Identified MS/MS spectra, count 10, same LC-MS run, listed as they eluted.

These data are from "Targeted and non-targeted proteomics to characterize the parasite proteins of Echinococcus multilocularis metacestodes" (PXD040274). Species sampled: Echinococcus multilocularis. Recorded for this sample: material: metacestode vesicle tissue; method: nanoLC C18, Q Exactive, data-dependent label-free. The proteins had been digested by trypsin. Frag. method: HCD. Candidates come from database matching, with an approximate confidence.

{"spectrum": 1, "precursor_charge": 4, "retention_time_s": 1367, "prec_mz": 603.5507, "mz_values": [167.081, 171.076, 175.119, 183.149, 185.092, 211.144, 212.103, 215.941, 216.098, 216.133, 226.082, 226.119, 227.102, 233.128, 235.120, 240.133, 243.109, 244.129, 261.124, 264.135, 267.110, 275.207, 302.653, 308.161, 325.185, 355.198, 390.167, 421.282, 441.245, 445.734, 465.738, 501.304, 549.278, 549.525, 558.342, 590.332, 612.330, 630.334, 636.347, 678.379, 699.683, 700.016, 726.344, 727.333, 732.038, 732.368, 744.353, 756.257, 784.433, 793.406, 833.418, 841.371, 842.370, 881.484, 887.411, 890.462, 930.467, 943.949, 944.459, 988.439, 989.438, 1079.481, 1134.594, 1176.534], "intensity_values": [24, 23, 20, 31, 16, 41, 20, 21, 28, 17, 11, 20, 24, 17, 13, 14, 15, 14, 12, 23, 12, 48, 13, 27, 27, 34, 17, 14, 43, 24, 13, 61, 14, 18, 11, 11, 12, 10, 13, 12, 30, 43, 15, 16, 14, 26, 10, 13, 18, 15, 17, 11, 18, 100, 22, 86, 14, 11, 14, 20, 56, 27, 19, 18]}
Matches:
- AGSPPLIHEQDMDKPYEPEKK with an M+2 precursor [90%]
Fragment annotation: 216.098 b3, 275.207 y2, 355.198 internal-PEK, 390.167 internal-PYE, 421.282 internal-PPLI, 445.734 y7++, 501.304 y4, 549.278 y18++++, 549.525 y18++++ M+1, 558.342 internal-PPLIH, 590.332 internal-PLIHE, 612.330 y5-H2O, 699.683 y17+++, 700.016 y17+++ M+1, 732.038 y18+++, 732.368 y18+++ M+1, 744.353 internal-PYEPEK, 793.406 y6, 887.411 y14++, 890.462 y7, 943.949 y15++, 944.459 y15++ M+1

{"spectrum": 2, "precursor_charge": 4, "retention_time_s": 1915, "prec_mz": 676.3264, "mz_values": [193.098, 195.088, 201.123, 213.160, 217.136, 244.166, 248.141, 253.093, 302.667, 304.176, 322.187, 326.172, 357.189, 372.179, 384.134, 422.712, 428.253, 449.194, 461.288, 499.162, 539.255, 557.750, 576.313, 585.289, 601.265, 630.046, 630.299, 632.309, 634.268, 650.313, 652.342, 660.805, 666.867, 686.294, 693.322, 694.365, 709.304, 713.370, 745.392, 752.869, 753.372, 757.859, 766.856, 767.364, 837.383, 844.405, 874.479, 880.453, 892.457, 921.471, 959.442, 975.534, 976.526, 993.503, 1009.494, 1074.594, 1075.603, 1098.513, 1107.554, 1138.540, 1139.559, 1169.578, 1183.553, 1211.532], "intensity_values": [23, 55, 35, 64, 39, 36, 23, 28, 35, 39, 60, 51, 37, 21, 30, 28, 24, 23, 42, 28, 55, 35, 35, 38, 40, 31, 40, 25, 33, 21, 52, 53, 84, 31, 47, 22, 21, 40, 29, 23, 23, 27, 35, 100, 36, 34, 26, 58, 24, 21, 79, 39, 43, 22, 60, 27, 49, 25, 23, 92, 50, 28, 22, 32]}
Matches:
- AIHGYGLGEREDSFPIDMHDWKK with an M+1 precursor [90%]
Fragment annotation: 304.176 b3-H2O, 322.187 b3, 326.172 internal-PID, 357.189 y5++, 384.134 internal-DMH, 422.712 y6++, 461.288 y3, 499.162 internal-DMHD, 576.313 y4, 585.289 y9++, 630.046 y21++++, 630.299 y21++++ M+1, 650.313 y10-NH3++, 693.322 b13++, 694.365 b7-H2O, 713.370 y5, 757.859 b14-H2O++, 766.856 b14++, 767.364 b14++ M+1, 844.405 y6, 959.442 y7, 1169.578 y9

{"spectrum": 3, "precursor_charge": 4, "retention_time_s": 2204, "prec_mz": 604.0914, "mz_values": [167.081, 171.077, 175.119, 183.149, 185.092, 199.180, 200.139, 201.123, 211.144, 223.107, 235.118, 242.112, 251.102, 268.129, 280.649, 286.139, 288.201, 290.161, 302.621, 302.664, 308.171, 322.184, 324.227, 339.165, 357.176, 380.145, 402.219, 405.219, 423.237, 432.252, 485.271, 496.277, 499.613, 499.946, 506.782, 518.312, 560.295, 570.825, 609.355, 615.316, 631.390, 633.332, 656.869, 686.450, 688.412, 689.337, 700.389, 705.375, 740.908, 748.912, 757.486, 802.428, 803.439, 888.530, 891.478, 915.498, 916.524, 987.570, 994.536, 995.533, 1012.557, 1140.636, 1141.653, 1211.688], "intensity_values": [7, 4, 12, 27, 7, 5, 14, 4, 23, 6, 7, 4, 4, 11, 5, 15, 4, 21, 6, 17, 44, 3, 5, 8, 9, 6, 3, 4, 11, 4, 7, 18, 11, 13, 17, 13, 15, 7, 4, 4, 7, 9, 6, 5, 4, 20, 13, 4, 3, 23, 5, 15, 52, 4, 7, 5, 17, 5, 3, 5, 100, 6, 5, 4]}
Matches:
- AVHPLIGDLPSTAKPLLEHTFR with an M+1 precursor [99%]
Fragment annotation: 167.081 internal-PS-H2O, 175.119 y1, 183.149 internal-PL-CO, 185.092 internal-PS, 200.139 internal-AK, 211.144 internal-PL, 235.118 internal-HP, 280.649 y4++, 286.139 internal-IGD, 290.161 b3-H2O, 308.171 b3, 322.184 y2, 324.227 internal-PLI, 357.176 internal-PSTA, 402.219 b8++, 405.219 b4, 423.237 y3, 485.271 internal-PSTAK, 496.277 internal-PLIGD, 499.613 y13+++, 499.946 b15+++, 506.782 y8++, 518.312 b5, 560.295 y4, 570.825 y9++, 609.355 internal-PLIGDL, 631.390 b6, 656.869 y11++, 688.412 b7, 689.337 y5, 700.389 y12++, 740.908 b15-NH3++, 748.912 y13++, 802.428 y6, 803.439 b8, 888.530 a9, 891.478 y16++, 915.498 y7, 916.524 b9, 994.536 y8-H2O, 995.533 y8-NH3, 1012.557 y8, 1140.636 y9, 1211.688 y10

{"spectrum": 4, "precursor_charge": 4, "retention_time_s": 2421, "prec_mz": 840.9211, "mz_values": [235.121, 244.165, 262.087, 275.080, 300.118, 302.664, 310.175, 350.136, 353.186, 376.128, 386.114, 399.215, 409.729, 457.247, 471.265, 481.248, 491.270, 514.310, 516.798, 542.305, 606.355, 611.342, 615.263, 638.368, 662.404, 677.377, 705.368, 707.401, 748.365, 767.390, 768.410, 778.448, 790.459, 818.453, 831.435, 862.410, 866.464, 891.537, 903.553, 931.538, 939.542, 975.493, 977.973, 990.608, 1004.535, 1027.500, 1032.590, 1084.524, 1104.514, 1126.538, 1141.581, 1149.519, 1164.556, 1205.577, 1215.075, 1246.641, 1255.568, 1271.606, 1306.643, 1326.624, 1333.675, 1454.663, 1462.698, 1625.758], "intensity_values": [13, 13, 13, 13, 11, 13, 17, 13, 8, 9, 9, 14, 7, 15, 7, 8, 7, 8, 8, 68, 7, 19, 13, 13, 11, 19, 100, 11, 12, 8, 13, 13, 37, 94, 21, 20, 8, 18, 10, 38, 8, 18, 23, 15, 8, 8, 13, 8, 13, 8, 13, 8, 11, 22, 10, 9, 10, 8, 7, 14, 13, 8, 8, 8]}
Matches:
- RVTNAYILTC[Carbamidomethyl]NVSLEYEKTEINSGFFYK with an M+1 precursor [99%]
Fragment annotation: 262.087 internal-TC[Carbamidomethyl], 275.080 internal-C[Carbamidomethyl]N, 302.664 y4++, 310.175 y2, 353.186 b6++, 376.128 internal-TC[Carbamidomethyl]N, 409.729 b7++, 457.247 y3, 471.265 b4, 514.310 a5, 516.798 b9++, 542.305 b5, 677.377 a6, 705.368 b6, 748.365 y6, 790.459 a7, 818.453 b7, 862.410 y7, 931.538 b8, 975.493 y8, 977.973 y16++, 1027.500 y17++, 1032.590 b9, 1084.524 y18++, 1164.556 y19++, 1205.577 y10, 1215.075 y20++, 1271.606 y21++, 1306.643 b11, 1333.675 y11, 1462.698 y12, 1625.758 y13

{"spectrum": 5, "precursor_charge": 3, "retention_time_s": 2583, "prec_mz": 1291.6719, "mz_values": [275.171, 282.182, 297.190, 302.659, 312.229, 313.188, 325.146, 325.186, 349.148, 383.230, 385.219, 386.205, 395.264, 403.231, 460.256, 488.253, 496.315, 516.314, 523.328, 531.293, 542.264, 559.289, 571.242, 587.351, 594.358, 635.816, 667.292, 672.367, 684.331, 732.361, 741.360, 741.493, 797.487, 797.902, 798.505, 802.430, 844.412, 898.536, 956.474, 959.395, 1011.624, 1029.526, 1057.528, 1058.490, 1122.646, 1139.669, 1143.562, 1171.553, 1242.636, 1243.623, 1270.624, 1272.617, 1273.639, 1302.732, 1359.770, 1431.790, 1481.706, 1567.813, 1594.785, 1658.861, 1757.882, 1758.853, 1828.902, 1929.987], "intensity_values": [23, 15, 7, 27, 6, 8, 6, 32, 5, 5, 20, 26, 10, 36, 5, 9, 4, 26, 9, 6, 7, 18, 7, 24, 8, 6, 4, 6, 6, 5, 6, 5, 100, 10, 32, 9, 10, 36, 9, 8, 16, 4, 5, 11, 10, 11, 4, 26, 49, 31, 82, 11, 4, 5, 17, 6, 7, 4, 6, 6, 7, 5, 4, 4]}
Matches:
- VIVDDEERTNVPNIYAIGDVNNAGYQLTPLAIQAGK with an M+2 precursor [98%]
Fragment annotation: 275.171 y3, 282.182 internal-PLA, 312.229 b3, 313.188 internal-AIQ, 325.186 internal-PNI, 349.148 internal-GYQ, 383.230 internal-TPLA, 385.219 y4-H2O, 386.205 y4-NH3, 395.264 internal-PLAI, 403.231 y4, 488.253 internal-PNIY, 516.314 y5, 559.289 internal-PNIYA, 587.351 y6, 594.358 internal-PLAIQA, 635.816 b11++, 672.367 internal-PNIYAI, 684.331 b12++, 732.361 b13-H2O++, 741.360 b13++, 797.487 y8, 797.902 b14++, 898.536 y9, 956.474 b8, 1011.624 y10, 1029.526 a9, 1057.528 b9, 1122.646 y11-NH3, 1139.669 y11, 1143.562 a10, 1171.553 b10, 1242.636 a11, 1270.624 b11, 1302.732 y12, 1359.770 y13, 1481.706 b13, 1594.785 b14, 1658.861 y16, 1757.882 b15, 1828.902 b16, 1929.987 y19

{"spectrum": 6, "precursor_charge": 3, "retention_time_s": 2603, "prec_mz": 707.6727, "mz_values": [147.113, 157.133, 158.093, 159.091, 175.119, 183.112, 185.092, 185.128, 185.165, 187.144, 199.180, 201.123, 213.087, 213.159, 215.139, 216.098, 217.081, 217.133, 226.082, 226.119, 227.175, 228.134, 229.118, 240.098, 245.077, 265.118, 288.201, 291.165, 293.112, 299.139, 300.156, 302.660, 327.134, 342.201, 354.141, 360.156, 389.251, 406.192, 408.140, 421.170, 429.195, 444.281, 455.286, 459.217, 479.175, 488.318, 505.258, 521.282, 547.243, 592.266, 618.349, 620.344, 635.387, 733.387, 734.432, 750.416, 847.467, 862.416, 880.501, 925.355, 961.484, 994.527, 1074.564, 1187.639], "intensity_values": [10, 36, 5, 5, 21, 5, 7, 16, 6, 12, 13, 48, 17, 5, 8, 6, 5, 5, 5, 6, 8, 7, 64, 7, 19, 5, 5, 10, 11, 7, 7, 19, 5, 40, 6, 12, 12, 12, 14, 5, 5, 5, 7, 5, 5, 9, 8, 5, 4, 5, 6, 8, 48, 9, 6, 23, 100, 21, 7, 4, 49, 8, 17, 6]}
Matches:
- ALDEYYEQNFPDFVTLR with an M+1 precursor [98%]
Fragment annotation: 157.133 a2, 158.093 y1-NH3, 175.119 y1, 185.128 b2, 288.201 y2, 300.156 b3, 360.156 internal-FPD, 389.251 y3, 408.140 internal-DEY, 421.170 internal-YEQ, 429.195 b4, 488.318 y4, 592.266 b5, 635.387 y5, 733.387 y6-NH3, 750.416 y6, 847.467 y7, 994.527 y8

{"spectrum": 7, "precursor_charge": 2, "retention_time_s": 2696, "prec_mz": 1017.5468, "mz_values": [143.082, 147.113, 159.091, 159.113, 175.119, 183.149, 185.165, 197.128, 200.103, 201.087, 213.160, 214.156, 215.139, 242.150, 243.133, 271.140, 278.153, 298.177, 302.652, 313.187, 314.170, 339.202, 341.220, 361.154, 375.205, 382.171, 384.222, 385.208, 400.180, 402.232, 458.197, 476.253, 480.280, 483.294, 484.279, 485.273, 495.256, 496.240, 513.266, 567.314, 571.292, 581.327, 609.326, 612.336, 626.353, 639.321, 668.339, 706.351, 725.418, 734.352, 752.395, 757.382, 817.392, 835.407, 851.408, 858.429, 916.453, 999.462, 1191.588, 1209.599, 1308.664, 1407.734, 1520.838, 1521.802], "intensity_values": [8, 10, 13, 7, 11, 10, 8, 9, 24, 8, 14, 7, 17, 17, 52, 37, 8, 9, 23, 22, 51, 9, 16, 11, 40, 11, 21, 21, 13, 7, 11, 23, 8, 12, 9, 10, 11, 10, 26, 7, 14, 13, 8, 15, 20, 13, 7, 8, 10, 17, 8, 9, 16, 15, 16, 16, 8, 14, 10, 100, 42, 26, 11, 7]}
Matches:
- LEAAQLVVPISC[Carbamidomethyl]LYTPMK with an M+1 precursor [99%]
Fragment annotation: 143.082 internal-AA, 147.113 y1, 185.165 internal-LV-CO, 197.128 internal-VP, 200.103 internal-AQ, 201.087 internal-EA, 213.160 internal-LV, 214.156 internal-QL-CO, 215.139 a2, 242.150 internal-QL, 243.133 b2, 271.140 internal-AAQ, 278.153 y2, 298.177 internal-PIS, 313.187 internal-AQL, 314.170 b3, 341.220 internal-QLV, 361.154 internal-ISC[Carbamidomethyl], 375.205 y3, 384.222 internal-AAQL, 385.208 b4, 400.180 internal-EAAQ, 476.253 y4, 485.273 a5, 495.256 b5-H2O, 496.240 b5-NH3, 513.266 b5, 571.292 internal-PISC[Carbamidomethyl]L, 609.326 b6-NH3, 626.353 b6, 639.321 y5, 725.418 b7, 734.352 internal-PISC[Carbamidomethyl]LY, 752.395 y6, 999.462 y8, 1191.588 y10-H2O, 1209.599 y10, 1308.664 y11, 1407.734 y12

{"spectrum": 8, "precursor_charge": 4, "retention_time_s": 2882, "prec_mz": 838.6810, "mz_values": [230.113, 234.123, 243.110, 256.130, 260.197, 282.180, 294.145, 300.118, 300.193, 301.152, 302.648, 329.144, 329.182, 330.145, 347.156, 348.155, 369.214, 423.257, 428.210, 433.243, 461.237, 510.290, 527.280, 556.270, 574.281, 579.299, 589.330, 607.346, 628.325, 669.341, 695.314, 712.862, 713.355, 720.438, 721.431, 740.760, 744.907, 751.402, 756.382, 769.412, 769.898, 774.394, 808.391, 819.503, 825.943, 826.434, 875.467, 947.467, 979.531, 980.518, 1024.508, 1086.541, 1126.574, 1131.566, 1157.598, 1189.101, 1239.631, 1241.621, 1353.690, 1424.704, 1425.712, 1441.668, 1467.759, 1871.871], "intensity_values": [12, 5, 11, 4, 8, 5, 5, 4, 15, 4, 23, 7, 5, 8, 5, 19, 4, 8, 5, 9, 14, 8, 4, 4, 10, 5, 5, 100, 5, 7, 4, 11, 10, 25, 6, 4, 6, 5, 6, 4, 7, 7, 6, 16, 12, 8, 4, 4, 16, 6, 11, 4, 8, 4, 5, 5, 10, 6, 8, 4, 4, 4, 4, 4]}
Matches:
- SLVSSATQVTDTLNENSHLLNFC[Carbamidomethyl]VIPSYLK with an M+1 precursor [90%]
Fragment annotation: 230.113 internal-TQ, 260.197 y2, 282.180 b3-H2O, 300.193 b3, 301.152 internal-ATQ, 329.182 internal-TQV, 330.145 internal-PSY-H2O, 347.156 internal-SSAT, 348.155 internal-PSY, 369.214 b4-H2O, 423.257 y3, 461.237 internal-IPSY, 510.290 y4, 527.280 b6-H2O, 589.330 y5-H2O, 607.346 y5, 628.325 b7-H2O, 720.438 y6, 756.382 b8-H2O, 774.394 b8, 819.503 y7, 979.531 y8, 1024.508 y17++, 1131.566 y19++, 1189.101 y20++, 1239.631 y21++

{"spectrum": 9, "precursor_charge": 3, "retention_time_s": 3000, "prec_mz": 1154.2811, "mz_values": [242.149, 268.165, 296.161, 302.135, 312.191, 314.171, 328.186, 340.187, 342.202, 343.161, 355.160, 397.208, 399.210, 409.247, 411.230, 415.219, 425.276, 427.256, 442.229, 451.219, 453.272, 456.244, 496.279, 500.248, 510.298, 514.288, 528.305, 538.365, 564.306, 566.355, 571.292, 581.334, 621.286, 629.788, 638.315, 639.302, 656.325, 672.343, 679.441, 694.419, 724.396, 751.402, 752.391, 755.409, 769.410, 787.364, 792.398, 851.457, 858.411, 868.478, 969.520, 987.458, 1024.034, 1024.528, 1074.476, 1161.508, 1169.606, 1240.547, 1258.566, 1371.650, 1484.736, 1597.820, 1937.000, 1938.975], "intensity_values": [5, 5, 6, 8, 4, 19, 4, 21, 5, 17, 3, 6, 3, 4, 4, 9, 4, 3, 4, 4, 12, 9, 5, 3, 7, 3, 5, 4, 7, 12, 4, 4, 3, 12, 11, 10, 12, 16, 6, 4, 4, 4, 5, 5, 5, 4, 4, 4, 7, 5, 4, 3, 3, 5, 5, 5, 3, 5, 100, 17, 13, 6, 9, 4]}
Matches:
- EAILNDIVSVDLIQPEIILLPSSEADTATHSR with an M+1 precursor [99%]
Fragment annotation: 242.149 internal-IQ, 296.161 b3-H2O, 302.135 internal-SVD, 314.171 b3, 328.186 internal-DIV, 340.187 internal-PEI, 342.202 internal-DLI, 343.161 internal-LND, 355.160 internal-QPE, 399.210 y3, 409.247 b4-H2O, 415.219 internal-DIVS, 427.256 b4, 442.229 internal-NDIV, 453.272 internal-PEII, 456.244 internal-ILND, 566.355 internal-PEIIL, 571.292 y5, 629.788 y12++, 638.315 b6-H2O, 639.302 b6-NH3, 656.325 b6, 672.343 y6, 679.441 internal-PEIILL, 751.402 b7-H2O, 769.410 b7, 787.364 y7, 851.457 b8-NH3, 858.411 y8, 868.478 b8, 987.458 y9, 1024.034 y19-H2O++, 1024.528 y19-NH3++, 1074.476 y10, 1161.508 y11, 1169.606 b11, 1240.547 y12-H2O, 1258.566 y12, 1371.650 y13, 1484.736 y14, 1597.820 y15, 1937.000 y18

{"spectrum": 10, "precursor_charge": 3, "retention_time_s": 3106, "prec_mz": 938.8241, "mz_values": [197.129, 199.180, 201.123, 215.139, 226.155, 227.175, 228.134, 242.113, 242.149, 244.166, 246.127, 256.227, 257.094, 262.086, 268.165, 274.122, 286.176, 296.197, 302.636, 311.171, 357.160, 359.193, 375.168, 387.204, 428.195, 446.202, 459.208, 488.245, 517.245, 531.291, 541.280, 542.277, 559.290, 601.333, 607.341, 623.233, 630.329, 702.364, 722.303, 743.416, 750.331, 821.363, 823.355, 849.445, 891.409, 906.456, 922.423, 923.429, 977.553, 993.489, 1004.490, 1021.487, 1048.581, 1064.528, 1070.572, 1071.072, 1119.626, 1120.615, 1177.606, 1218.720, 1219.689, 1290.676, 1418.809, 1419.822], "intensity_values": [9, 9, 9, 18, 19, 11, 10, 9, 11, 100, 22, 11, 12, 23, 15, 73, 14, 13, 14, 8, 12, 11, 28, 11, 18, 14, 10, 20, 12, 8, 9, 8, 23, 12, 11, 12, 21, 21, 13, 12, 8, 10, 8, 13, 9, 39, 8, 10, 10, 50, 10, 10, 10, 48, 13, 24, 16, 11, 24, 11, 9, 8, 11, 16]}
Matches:
- IC[Carbamidomethyl]KDLINM[Oxidation]LFSTALLASGFTLEDPK with an M+1 precursor [99%]
Fragment annotation: 197.129 internal-TL-H2O, 199.180 internal-LI-CO, 215.139 internal-TL, 226.155 y2-H2O, 227.175 internal-LI, 228.134 internal-IN, 244.166 y2, 246.127 a2, 262.086 internal-NM[Oxidation], 268.165 internal-TAL-H2O, 274.122 b2, 286.176 internal-TAL, 359.193 y3, 375.168 internal-INM[Oxidation], 459.208 internal-TLED, 488.245 y9-H2O++, 517.245 b4, 559.290 b9++, 630.329 b5, 702.364 y6, 743.416 b6, 849.445 y7, 906.456 y8, 993.489 y9, 1004.490 b8, 1064.528 y10, 1177.606 y11